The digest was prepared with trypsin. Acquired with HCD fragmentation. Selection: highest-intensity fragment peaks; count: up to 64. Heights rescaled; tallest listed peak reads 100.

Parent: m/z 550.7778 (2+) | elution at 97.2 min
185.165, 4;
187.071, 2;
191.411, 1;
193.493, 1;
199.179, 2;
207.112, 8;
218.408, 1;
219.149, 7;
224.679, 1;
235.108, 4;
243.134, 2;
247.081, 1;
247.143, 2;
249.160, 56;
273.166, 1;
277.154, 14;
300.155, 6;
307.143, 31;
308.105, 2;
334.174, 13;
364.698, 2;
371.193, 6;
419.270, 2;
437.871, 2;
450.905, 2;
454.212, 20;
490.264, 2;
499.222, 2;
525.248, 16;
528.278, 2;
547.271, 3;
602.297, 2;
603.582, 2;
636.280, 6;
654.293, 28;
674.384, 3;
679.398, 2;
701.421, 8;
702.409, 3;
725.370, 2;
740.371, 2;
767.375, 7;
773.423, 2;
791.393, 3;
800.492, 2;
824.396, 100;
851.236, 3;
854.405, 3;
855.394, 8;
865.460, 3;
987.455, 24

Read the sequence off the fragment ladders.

The neutral mass of the precursor (m/z 550.7778, 2+) is 1099.541 Da.

Stepping through the y ions from the C-terminus, beginning from water plus a proton (19.018):
y2 307.143: +288.125 = a mass that would fit C(+57.02) + K
y3 454.212: +147.069 = F
y4 525.248: +71.036 = A
y5 654.293: +129.045 = perhaps E
y6 767.375: +113.082 = L/I
y7 824.396: +57.021 = G
y8 987.455: +163.059 = Y
What is left from the last y ion to MH+: 113.09 = L/I

The b series goes from the N-terminus, and its starting value is a proton (1.007):
b2 277.154: +276.147 = a mass that would fit L/I + Y
b3 334.174: +57.020 = G

These singly charged ions give only part of the sequence: LYGL[gap 129.045]AF[gap 288.125]. Leu and Ile weigh the same, so both are written L.

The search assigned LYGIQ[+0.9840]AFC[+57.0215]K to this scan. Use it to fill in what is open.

Q[+0.9840] accounts for the 129.045 gap (calc. 129.043).
C[+57.0215]K accounts for the 288.125 gap (calc. 288.126).
Its calculated mass is 1099.537 Da, and the precursor gives 1099.541.

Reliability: confident
Fragment matches:
243.134  internal-IQ[+0.9840]
249.160  a2
277.154  b2
300.155  internal-GIQ[+0.9840]
307.143  y2
308.105  internal-FC[+57.0215]
334.174  b3
371.193  internal-GIQ[+0.9840]A
454.212  y3
525.248  y4
654.293  y5
767.375  y6
824.396  y7
987.455  y8